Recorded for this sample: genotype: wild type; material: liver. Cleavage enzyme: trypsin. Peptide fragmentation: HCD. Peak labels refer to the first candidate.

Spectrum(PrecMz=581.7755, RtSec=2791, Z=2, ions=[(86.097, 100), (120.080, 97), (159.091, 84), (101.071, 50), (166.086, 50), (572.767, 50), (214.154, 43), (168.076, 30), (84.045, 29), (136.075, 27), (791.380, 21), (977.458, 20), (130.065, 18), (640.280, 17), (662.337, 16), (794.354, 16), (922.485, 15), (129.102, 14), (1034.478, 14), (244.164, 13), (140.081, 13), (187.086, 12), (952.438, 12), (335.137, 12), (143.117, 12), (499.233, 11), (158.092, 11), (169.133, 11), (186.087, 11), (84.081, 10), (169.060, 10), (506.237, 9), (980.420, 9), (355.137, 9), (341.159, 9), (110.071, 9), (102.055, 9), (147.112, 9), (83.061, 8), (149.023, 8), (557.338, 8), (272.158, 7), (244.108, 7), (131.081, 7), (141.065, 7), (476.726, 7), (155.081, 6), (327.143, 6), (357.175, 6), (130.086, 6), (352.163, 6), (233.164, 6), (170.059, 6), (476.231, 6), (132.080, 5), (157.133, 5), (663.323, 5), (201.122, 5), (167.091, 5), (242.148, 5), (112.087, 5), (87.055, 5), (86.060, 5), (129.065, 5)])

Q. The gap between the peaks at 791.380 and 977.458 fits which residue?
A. The two peaks differ by 186.078; this matches tryptophan (W), residue mass 186.079.

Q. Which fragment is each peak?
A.
166.09  y1 +F
352.16  y2 +W
506.24  y4 +PG
662.34  y5 +R
791.38  y6 +E
977.46  y7 +W
1034.48  y8 +G
186.09  b2 +QG
499.23  b8²⁺
168.08  b2-H2O
169.06  b2-NH3
355.14  b3-NH3
640.28  b5-NH3
794.35  b7-NH3
101.07  a1
158.09  a2
572.77  precursor-H2O²⁺
155.08  internal-PG
244.11  internal-GW
341.16  internal-PGW
84.05  Imm-E-H2O
102.06  Imm-E
112.09  Imm-R-NH3
120.08  Imm-F
159.09  Imm-W
167.09  y1 iso1

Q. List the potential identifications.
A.
1. QGWERPGWF 0.99

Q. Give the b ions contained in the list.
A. b2 and b8.

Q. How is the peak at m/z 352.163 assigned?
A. m/z 352.163 is y2: the last 2 residues (WF), charge 1+.

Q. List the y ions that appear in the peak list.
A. y1, y2, y4, y5, y6, y7 and y8.

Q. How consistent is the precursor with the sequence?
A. The m/z calculates to 581.7751, so the error is +0.7 ppm.